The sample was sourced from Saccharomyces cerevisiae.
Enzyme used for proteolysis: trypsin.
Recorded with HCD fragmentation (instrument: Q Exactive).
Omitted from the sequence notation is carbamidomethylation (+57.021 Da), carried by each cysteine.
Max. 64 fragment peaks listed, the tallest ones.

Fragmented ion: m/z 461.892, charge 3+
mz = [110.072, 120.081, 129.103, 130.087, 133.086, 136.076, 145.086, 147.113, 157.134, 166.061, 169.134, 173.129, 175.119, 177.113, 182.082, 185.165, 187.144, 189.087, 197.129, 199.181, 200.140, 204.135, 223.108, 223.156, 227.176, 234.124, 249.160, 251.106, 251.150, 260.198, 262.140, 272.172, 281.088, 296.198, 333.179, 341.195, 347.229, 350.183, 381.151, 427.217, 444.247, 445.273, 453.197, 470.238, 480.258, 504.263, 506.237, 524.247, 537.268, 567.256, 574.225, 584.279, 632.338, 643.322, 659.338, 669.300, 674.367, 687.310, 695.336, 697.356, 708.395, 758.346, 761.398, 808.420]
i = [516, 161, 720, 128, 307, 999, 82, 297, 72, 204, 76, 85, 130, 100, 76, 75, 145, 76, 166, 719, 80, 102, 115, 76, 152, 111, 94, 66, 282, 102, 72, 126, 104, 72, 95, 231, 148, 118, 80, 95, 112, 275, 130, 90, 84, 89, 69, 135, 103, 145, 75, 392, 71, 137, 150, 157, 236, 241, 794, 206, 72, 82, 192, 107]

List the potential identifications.
LHTDGYINEHGK
Reliability: very high

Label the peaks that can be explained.
110.072 -> Imm-H; 129.103 -> y1-H2O; 130.087 -> y1-NH3; 136.076 -> Imm-Y; 147.113 -> y1; 204.135 -> y2; 223.156 -> a2; 251.150 -> b2; 341.195 -> y3; 381.151 -> NEH internal; 470.238 -> y4; 506.237 -> b5-H2O; 524.247 -> b5; 584.279 -> y5; 669.300 -> b6-H2O; 687.310 -> b6; 697.356 -> y6

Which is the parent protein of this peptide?
5'-3' exoribonuclease 1 (XRN1, P22147), residues 318 to 329.

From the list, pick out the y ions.
y1, y2, y3, y4, y5 and y6.

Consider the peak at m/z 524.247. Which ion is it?
The peak at m/z 524.247 belongs to b5, i.e. the first 5 residues (LHTDG), charge 1+.

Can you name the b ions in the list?
b2, b5 and b6.